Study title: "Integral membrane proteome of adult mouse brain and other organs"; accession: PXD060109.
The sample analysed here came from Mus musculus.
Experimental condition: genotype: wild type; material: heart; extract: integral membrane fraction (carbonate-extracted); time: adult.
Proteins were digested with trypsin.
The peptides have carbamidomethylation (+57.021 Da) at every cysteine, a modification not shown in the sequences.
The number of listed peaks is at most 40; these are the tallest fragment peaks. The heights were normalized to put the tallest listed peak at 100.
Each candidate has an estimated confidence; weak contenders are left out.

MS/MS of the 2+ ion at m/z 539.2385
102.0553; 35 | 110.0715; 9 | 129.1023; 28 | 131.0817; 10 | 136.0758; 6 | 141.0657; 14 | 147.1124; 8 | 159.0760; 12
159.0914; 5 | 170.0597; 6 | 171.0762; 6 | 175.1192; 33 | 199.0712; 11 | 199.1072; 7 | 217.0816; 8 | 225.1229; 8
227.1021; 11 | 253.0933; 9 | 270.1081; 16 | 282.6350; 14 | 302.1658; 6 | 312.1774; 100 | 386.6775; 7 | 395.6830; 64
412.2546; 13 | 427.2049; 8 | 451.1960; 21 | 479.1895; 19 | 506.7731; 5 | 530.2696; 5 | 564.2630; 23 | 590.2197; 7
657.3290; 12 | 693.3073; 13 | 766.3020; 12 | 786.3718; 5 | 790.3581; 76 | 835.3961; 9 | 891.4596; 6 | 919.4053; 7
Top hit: ASEPEHDHR (0.99)
Modified residues: none
Monoisotopic mass: 1076.4635 Da
Error: -1.0 ppm
Cleavages seen: 7 of 8
From protein: Cytochrome c1, heme protein, mitochondrial (Cyc1, Q9D0M3)
Residues: 277-285
Species: Mus musculus
Marked peaks: 312.18 y2, 790.36 y6, 395.68 y6²⁺, 102.06 imm. E, 175.12 y1, 564.26 y4, 451.20 y7-H2O²⁺, 479.19 internal PEHD, 270.11 b3-H2O, 141.07 b2-H2O, 282.64 y4²⁺, 693.31 y5, 159.08 b2, 766.30 b7, 199.07 internal SE-H2O, 227.10 internal EP, 131.08 a2, 110.07 imm. H, 253.09 internal HD, 427.20 y3, 217.08 internal SE, 199.11 internal EP-CO, 386.68 y6-H2O²⁺, 919.41 y7